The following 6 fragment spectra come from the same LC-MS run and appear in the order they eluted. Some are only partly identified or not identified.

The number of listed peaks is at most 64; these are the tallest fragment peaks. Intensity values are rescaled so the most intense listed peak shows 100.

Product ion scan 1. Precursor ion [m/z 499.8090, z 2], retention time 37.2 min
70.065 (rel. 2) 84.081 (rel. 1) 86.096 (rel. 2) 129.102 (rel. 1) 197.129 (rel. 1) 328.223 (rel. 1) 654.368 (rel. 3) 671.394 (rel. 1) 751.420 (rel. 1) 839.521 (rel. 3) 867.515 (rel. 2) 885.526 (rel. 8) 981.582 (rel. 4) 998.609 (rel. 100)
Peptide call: RSRSLAPVL - highly likely, 90%
Modifications: none
Calculated mass: 997.6033 Da
Bond coverage: 2 of 8
Species: Homo sapiens
Peak annotations:
70.065 (rel. 2) [immonium P] 84.081 (rel. 1) [n/a] 86.096 (rel. 2) [immonium L/I] 129.102 (rel. 1) [n/a] 197.129 (rel. 1) [n/a] 328.223 (rel. 1) [y3] 654.368 (rel. 3) [b6-NH3] 671.394 (rel. 1) [b6] 751.420 (rel. 1) [b7-NH3] 839.521 (rel. 3) [a8] 867.515 (rel. 2) [b8] 885.526 (rel. 8) [n/a] 981.582 (rel. 4) [n/a] 998.609 (rel. 100) [prec]

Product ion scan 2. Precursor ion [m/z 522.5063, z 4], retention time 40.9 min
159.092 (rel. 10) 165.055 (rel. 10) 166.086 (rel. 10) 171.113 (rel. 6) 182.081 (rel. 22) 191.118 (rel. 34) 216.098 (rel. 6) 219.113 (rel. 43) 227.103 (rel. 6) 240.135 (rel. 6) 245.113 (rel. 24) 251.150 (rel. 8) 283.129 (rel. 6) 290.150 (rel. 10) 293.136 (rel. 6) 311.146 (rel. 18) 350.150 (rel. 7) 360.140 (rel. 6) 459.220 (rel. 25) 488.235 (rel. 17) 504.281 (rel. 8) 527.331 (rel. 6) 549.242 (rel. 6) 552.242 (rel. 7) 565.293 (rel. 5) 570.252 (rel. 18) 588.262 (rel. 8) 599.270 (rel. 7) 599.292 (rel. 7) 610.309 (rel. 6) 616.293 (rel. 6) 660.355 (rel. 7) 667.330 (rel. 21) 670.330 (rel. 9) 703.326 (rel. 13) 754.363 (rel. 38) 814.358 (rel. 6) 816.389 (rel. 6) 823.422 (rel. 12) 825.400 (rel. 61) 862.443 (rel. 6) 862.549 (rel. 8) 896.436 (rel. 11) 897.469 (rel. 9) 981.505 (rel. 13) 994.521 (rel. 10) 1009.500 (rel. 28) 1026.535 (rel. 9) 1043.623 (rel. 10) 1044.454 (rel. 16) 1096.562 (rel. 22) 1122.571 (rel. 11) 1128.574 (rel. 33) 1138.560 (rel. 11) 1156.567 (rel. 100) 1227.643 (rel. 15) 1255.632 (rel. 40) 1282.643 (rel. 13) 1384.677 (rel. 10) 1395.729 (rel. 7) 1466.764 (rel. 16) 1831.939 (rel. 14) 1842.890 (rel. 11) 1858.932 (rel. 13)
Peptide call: GSKHLHYWFVESQKDPE - almost certain, 99%
Modifications: none
Calculated mass: 2085.9908 Da
Bond coverage: 10 of 16
Species: Homo sapiens
Peak annotations:
159.092 (rel. 10) [immonium W] 165.055 (rel. 10) [n/a] 166.086 (rel. 10) [n/a] 171.113 (rel. 6) [n/a] 182.081 (rel. 22) [n/a] 191.118 (rel. 34) [n/a] 216.098 (rel. 6) [n/a] 219.113 (rel. 43) [n/a] 227.103 (rel. 6) [y2-H2O] 240.135 (rel. 6) [n/a] 245.113 (rel. 24) [y2] 251.150 (rel. 8) [n/a] 283.129 (rel. 6) [n/a] 290.150 (rel. 10) [n/a] 293.136 (rel. 6) [n/a] 311.146 (rel. 18) [n/a] 350.150 (rel. 7) [n/a] 360.140 (rel. 6) [y3] 459.220 (rel. 25) [internal-SQKD] 488.235 (rel. 17) [y4] 504.281 (rel. 8) [n/a] 527.331 (rel. 6) [n/a] 549.242 (rel. 6) [n/a] 552.242 (rel. 7) [n/a] 565.293 (rel. 5) [n/a] 570.252 (rel. 18) [n/a] 588.262 (rel. 8) [n/a] 599.270 (rel. 7) [y5-NH3] 599.292 (rel. 7) [n/a] 610.309 (rel. 6) [n/a] 616.293 (rel. 6) [y5] 660.355 (rel. 7) [b6] 667.330 (rel. 21) [n/a] 670.330 (rel. 9) [n/a] 703.326 (rel. 13) [y6] 754.363 (rel. 38) [n/a] 814.358 (rel. 6) [y7-H2O] 816.389 (rel. 6) [n/a] 823.422 (rel. 12) [b7] 825.400 (rel. 61) [n/a] 862.443 (rel. 6) [n/a] 862.549 (rel. 8) [n/a] 896.436 (rel. 11) [n/a] 897.469 (rel. 9) [n/a] 981.505 (rel. 13) [a8] 994.521 (rel. 10) [n/a] 1009.500 (rel. 28) [b8] 1026.535 (rel. 9) [n/a] 1043.623 (rel. 10) [n/a] 1044.454 (rel. 16) [n/a] 1096.562 (rel. 22) [n/a] 1122.571 (rel. 11) [n/a] 1128.574 (rel. 33) [a9] 1138.560 (rel. 11) [b9-H2O] 1156.567 (rel. 100) [b9] 1227.643 (rel. 15) [a10] 1255.632 (rel. 40) [b10] 1282.643 (rel. 13) [n/a] 1384.677 (rel. 10) [b11] 1395.729 (rel. 7) [n/a] 1466.764 (rel. 16) [n/a] 1831.939 (rel. 14) [n/a] 1842.890 (rel. 11) [b15] 1858.932 (rel. 13) [n/a]
Likely interfering peptide: FAASGGFLHH, 2+, precursor 522.26. Ions: 219.113 [b2], 290.150 [b3], 293.136 [y2], 610.309 [y5], 667.330 [y6], 754.363 [y7], 825.400 [y8], 896.436 [y9]

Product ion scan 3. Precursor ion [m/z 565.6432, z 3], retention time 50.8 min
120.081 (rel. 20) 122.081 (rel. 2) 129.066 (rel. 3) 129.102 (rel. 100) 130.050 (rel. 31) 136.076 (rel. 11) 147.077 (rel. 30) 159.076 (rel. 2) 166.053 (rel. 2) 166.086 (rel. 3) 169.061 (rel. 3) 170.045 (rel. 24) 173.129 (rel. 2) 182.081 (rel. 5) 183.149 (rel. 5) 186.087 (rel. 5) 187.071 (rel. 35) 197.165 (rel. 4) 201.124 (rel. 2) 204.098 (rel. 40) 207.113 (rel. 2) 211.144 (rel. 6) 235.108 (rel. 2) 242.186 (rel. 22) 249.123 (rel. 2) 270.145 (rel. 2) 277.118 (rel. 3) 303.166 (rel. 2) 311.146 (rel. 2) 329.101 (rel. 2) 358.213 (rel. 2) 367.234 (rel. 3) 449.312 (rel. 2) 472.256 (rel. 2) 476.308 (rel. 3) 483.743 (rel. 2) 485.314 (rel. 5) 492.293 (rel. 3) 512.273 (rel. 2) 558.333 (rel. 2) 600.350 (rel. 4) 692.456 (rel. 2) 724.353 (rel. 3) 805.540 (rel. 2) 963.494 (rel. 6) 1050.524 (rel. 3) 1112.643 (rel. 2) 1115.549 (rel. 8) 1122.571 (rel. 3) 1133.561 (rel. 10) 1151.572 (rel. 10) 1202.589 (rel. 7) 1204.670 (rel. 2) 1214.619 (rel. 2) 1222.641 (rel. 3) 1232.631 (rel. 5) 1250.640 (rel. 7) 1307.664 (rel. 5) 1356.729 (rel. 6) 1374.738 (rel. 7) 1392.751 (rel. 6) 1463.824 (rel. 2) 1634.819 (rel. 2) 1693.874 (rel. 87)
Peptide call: LKPLFNKSFESTVGQ - highly likely, 90%
Modifications: none
Calculated mass: 1693.9039 Da
Bond coverage: 5 of 14
Species: Homo sapiens
Peak annotations:
120.081 (rel. 20) [immonium F] 122.081 (rel. 2) [n/a] 129.066 (rel. 3) [y1-H2O] 129.102 (rel. 100) [n/a] 130.050 (rel. 31) [y1-NH3] 136.076 (rel. 11) [n/a] 147.077 (rel. 30) [y1] 159.076 (rel. 2) [n/a] 166.053 (rel. 2) [n/a] 166.086 (rel. 3) [n/a] 169.061 (rel. 3) [n/a] 170.045 (rel. 24) [n/a] 173.129 (rel. 2) [n/a] 182.081 (rel. 5) [n/a] 183.149 (rel. 5) [n/a] 186.087 (rel. 5) [y2-H2O] 187.071 (rel. 35) [y2-NH3] 197.165 (rel. 4) [n/a] 201.124 (rel. 2) [n/a] 204.098 (rel. 40) [y2] 207.113 (rel. 2) [n/a] 211.144 (rel. 6) [n/a] 235.108 (rel. 2) [n/a] 242.186 (rel. 22) [b2] 249.123 (rel. 2) [n/a] 270.145 (rel. 2) [n/a] 277.118 (rel. 3) [n/a] 303.166 (rel. 2) [y3] 311.146 (rel. 2) [n/a] 329.101 (rel. 2) [n/a] 358.213 (rel. 2) [internal-PLF] 367.234 (rel. 3) [n/a] 449.312 (rel. 2) [n/a] 472.256 (rel. 2) [internal-PLFN] 476.308 (rel. 3) [n/a] 483.743 (rel. 2) [n/a] 485.314 (rel. 5) [n/a] 492.293 (rel. 3) [n/a] 512.273 (rel. 2) [n/a] 558.333 (rel. 2) [n/a] 600.350 (rel. 4) [internal-PLFNK] 692.456 (rel. 2) [n/a] 724.353 (rel. 3) [n/a] 805.540 (rel. 2) [n/a] 963.494 (rel. 6) [n/a] 1050.524 (rel. 3) [n/a] 1112.643 (rel. 2) [n/a] 1115.549 (rel. 8) [n/a] 1122.571 (rel. 3) [n/a] 1133.561 (rel. 10) [n/a] 1151.572 (rel. 10) [n/a] 1202.589 (rel. 7) [n/a] 1204.670 (rel. 2) [b10] 1214.619 (rel. 2) [n/a] 1222.641 (rel. 3) [n/a] 1232.631 (rel. 5) [n/a] 1250.640 (rel. 7) [n/a] 1307.664 (rel. 5) [n/a] 1356.729 (rel. 6) [n/a] 1374.738 (rel. 7) [b12-H2O] 1392.751 (rel. 6) [b12] 1463.824 (rel. 2) [n/a] 1634.819 (rel. 2) [n/a] 1693.874 (rel. 87) [n/a]

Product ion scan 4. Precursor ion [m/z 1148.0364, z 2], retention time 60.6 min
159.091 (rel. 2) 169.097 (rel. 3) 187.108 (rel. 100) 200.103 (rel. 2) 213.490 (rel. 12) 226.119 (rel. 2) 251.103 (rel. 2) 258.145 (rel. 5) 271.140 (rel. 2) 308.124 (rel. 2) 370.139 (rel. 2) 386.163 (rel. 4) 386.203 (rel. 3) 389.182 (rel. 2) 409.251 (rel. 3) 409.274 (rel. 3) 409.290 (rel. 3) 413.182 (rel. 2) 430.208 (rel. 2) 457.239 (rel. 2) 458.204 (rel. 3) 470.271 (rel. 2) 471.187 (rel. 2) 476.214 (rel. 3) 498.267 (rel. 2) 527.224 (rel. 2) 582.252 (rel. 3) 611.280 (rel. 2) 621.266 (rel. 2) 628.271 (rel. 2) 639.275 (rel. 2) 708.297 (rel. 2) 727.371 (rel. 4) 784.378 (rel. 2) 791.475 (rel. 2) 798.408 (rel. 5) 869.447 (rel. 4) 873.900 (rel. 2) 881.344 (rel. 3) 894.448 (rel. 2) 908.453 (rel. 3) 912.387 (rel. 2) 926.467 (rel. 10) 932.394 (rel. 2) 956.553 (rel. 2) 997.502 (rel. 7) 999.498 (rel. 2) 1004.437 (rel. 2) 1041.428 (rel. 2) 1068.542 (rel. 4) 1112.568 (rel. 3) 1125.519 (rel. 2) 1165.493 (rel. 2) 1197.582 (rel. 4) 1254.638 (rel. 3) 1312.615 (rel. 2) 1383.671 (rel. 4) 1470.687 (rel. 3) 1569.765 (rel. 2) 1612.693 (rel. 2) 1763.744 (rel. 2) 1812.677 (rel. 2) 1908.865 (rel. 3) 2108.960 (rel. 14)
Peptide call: YSYGPASWEAAKANDGGLAAGAPA - highly likely, 90%
Modifications: none
Calculated mass: 2294.0604 Da
Bond coverage: 11 of 23
Species: Homo sapiens
Peak annotations:
159.091 (rel. 2) [immonium W] 169.097 (rel. 3) [y2-H2O] 187.108 (rel. 100) [y2] 200.103 (rel. 2) [internal-AAG] 213.490 (rel. 12) [n/a] 226.119 (rel. 2) [internal-GPA] 251.103 (rel. 2) [b2] 258.145 (rel. 5) [y3] 271.140 (rel. 2) [internal-AAGA] 308.124 (rel. 2) [internal-SYG] 370.139 (rel. 2) [n/a] 386.163 (rel. 4) [n/a] 386.203 (rel. 3) [y5] 389.182 (rel. 2) [internal-YGPA] 409.251 (rel. 3) [n/a] 409.274 (rel. 3) [n/a] 409.290 (rel. 3) [n/a] 413.182 (rel. 2) [n/a] 430.208 (rel. 2) [n/a] 457.239 (rel. 2) [y6] 458.204 (rel. 3) [internal-WEAA] 470.271 (rel. 2) [n/a] 471.187 (rel. 2) [b4] 476.214 (rel. 3) [n/a] 498.267 (rel. 2) [n/a] 527.224 (rel. 2) [n/a] 582.252 (rel. 3) [n/a] 611.280 (rel. 2) [a6] 621.266 (rel. 2) [b6-H2O] 628.271 (rel. 2) [n/a] 639.275 (rel. 2) [b6] 708.297 (rel. 2) [b7-H2O] 727.371 (rel. 4) [n/a] 784.378 (rel. 2) [n/a] 791.475 (rel. 2) [n/a] 798.408 (rel. 5) [n/a] 869.447 (rel. 4) [n/a] 873.900 (rel. 2) [n/a] 881.344 (rel. 3) [n/a] 894.448 (rel. 2) [n/a] 908.453 (rel. 3) [n/a] 912.387 (rel. 2) [b8] 926.467 (rel. 10) [n/a] 932.394 (rel. 2) [n/a] 956.553 (rel. 2) [n/a] 997.502 (rel. 7) [n/a] 999.498 (rel. 2) [n/a] 1004.437 (rel. 2) [n/a] 1041.428 (rel. 2) [b9] 1068.542 (rel. 4) [n/a] 1112.568 (rel. 3) [y13] 1125.519 (rel. 2) [n/a] 1165.493 (rel. 2) [b11-H2O] 1197.582 (rel. 4) [n/a] 1254.638 (rel. 3) [y15] 1312.615 (rel. 2) [n/a] 1383.671 (rel. 4) [y16] 1470.687 (rel. 3) [n/a] 1569.765 (rel. 2) [y17] 1612.693 (rel. 2) [n/a] 1763.744 (rel. 2) [n/a] 1812.677 (rel. 2) [n/a] 1908.865 (rel. 3) [n/a] 2108.960 (rel. 14) [b22]

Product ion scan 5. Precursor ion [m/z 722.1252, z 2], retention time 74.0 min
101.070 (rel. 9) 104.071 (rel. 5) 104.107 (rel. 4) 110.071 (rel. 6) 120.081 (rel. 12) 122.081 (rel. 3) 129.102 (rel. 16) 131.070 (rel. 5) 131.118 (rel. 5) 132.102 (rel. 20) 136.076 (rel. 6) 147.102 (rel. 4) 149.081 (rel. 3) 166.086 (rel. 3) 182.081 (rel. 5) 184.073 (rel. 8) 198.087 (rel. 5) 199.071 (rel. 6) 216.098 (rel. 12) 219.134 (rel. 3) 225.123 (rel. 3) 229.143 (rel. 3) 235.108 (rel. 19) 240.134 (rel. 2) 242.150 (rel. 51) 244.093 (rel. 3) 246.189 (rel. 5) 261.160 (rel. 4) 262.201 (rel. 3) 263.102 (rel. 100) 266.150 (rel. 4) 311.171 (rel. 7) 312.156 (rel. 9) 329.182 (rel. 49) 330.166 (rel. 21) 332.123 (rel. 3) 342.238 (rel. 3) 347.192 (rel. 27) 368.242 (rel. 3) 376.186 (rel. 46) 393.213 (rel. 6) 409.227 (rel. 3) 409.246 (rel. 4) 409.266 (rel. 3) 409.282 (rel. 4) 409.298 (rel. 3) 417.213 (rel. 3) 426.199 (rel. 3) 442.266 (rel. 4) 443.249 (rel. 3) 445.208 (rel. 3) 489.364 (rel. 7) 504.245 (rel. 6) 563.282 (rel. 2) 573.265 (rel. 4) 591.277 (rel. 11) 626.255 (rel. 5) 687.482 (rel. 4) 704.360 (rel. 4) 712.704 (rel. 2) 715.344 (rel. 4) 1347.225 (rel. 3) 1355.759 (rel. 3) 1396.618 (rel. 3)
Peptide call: unassigned

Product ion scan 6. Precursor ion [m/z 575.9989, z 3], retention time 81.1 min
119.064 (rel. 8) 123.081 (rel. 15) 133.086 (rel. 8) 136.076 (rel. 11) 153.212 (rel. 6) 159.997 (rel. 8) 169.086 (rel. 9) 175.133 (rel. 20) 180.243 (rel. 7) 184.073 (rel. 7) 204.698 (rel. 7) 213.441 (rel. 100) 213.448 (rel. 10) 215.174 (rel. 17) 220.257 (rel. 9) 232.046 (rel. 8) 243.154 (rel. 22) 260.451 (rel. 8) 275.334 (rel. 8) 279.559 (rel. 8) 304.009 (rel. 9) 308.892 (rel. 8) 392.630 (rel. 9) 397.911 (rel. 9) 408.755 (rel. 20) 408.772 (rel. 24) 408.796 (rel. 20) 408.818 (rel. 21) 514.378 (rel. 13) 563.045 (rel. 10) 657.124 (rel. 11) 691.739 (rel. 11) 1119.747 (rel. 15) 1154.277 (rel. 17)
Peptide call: none found

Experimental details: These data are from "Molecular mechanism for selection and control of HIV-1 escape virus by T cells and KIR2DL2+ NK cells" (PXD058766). Species in the dataset: Homo sapiens and Human immunodeficiency virus 1. Recorded for this sample: strain: CD4.221-C*12:02; material: B lymphoblastoid cells; treatment: HIV-1 NL4-3 PolV472A infection; genotype: virus Pol V472A mutant; time: 3 days post infection; extract: HLA class I peptides (W6/32 immunoprecipitation); fraction: odd fraction pool. Note that the peptides were measured with no protease digestion. For these measurements the instrument was Q Exactive HF.